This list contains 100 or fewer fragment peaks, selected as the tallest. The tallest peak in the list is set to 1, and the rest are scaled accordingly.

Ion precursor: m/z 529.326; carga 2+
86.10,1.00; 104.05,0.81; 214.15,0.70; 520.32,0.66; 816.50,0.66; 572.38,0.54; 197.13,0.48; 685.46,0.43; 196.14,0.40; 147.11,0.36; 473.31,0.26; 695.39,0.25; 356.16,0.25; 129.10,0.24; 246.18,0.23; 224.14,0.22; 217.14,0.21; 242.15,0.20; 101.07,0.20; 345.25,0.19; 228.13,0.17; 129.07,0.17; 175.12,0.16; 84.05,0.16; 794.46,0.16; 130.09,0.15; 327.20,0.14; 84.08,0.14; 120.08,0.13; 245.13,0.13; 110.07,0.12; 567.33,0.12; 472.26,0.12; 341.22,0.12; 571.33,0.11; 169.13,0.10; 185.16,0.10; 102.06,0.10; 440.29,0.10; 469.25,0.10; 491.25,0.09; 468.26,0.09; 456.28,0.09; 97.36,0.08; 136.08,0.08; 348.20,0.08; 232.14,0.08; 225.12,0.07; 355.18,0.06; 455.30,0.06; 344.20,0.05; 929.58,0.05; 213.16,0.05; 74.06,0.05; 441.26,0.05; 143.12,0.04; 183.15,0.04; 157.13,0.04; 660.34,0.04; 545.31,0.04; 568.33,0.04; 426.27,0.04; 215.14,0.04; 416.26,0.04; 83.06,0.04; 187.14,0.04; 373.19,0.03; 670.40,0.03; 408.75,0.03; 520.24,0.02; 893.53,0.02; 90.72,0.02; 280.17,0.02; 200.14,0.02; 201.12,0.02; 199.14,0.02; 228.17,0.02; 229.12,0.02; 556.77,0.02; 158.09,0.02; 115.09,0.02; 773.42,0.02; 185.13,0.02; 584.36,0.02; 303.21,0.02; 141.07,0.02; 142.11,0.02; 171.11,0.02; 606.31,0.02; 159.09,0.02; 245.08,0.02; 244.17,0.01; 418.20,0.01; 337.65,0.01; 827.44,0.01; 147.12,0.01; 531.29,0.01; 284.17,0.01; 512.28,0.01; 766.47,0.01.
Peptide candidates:
- QIMLVQVVK (0.99)
Modifications: none | Formula: C48H88N12O12S | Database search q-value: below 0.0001 | From protein: Ribonuclease E (rne, A1B6A5) | Residues: 218-226 | Taxon: Paracoccus denitrificans | Neutral mass: 1056.637 Da
Assignments: 147.11 y1 | 246.18 y2 | 345.25 y3 | 473.31 y4 | 572.38 y5 | 685.46 y6 | 816.50 y7 | 408.75 y7++ | 929.58 y8 | 242.15 b2 | 373.19 b3 | 129.10 y1-H2O | 130.09 y1-NH3 | 228.17 y2-H2O | 455.30 y4-H2O | 456.28 y4-NH3 | 224.14 b2-H2O | 225.12 b2-NH3 | 355.18 b3-H2O | 356.16 b3-NH3 | 468.26 b4-H2O | 469.25 b4-NH3 | 567.33 b5-H2O | 695.39 b6-H2O | 794.46 b7-H2O | 893.53 b8-H2O | 101.07 a1 | 214.15 a2 | 520.32 precursor-H2O++ | 185.16 int. LV-CO | 199.14 int. VV | 200.14 int. VQ-CO | 213.16 int. LV | 217.14 int. IM-CO | 228.13 int. VQ | 245.13 int. IM | 327.20 int. VQV | 341.22 int. LVQ | 344.20 int. MLV | 426.27 int. VQVV | 440.29 int. LVQV | 472.26 int. MLVQ | 84.05 imm Q-NH3 | 84.08 imm K-NH3 | 86.10 imm L/I | 104.05 imm M

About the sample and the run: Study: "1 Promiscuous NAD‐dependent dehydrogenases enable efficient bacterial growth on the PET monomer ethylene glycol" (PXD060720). Origin (species): Paracoccus denitrificans SD1. Sample conditions: material: cells. The digest was prepared with trypsin. Tandem mass spectra were obtained on Orbitrap Exploris 480 by means of HCD fragmentation.